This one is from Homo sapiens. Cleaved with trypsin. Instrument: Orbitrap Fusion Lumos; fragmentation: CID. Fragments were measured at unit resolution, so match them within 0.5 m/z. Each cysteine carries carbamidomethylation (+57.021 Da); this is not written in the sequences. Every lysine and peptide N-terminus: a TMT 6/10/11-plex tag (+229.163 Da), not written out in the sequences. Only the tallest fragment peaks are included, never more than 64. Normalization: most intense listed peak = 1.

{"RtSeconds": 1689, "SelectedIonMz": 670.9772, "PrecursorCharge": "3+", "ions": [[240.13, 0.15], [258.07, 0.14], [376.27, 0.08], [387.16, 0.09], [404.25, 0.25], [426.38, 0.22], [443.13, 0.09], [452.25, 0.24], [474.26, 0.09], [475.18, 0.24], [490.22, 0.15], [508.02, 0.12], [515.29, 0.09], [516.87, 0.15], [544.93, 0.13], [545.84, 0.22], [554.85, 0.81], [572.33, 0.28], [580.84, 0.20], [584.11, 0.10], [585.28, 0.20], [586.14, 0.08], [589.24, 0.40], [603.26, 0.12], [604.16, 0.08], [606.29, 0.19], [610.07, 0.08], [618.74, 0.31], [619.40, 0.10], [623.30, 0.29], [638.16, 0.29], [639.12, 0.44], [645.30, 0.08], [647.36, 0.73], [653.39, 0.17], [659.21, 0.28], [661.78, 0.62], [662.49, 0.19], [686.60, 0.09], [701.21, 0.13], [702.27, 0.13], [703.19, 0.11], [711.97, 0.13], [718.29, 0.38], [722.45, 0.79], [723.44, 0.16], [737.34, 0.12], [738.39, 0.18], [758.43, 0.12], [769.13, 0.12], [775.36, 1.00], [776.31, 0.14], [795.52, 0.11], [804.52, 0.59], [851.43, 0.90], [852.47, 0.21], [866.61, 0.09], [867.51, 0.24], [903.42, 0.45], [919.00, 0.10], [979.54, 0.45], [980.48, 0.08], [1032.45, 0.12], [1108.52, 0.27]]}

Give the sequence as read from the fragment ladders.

Precursor record: m/z 670.9772 | charge 3+ | neutral mass 2009.910 Da.

y ladder as read from the C-terminus, with water plus a proton (19.018) as the base:
y 404.25: +385.23 = an unresolved gap
y 475.18: +70.93 = A
y 589.24: +114.06 = N
y 718.29: +129.05 = E
y 775.36: +57.07 = G
y 903.42: +128.06 = Q
y 1032.45: +129.03 = E
Remainder from the last y ion to MH+: 978.47 = an unresolved gap

b series read N-terminus first; origin at a proton (1.007):
b 623.30: +622.29 = an unresolved gap
b 722.45: +99.15 = V
b 851.43: +128.98 = E
b 979.54: +128.11 = Q
b 1108.52: +128.98 = E

Sequence with mass gaps: (622.29 Da)VEQEQGENA(385.23 Da).

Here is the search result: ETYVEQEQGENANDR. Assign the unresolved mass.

622.29 Da is (+229.16)-ETY, whose residues add up to 622.317.
385.23 Da is NDR, whose residues add up to 385.171.
Peptide mass: 2009.913 Da (calculated).

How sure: 99%
Assignments: 404.25 y3 | 475.18 y4 | 589.24 y5 | 718.29 y6 | 775.36 y7 | 903.42 y8 | 452.25 y8(2+) | 1032.45 y9 | 516.87 y9(2+) | 580.84 y10(2+) | 645.30 y11(2+) | 623.30 b3 | 722.45 b4 | 851.43 b5 | 979.54 b6 | 1108.52 b7 | 554.85 b7(2+) | 618.74 b8(2+) | 647.36 b9(2+) | 711.97 b10(2+) | 769.13 b11(2+) | 804.52 b12(2+) | 919.00 b14(2+) | 387.16 y3-NH3 | 795.52 b12-H2O(2+) | 723.44 b4 iso1 | 852.47 b5 iso1 | 980.48 b6 iso1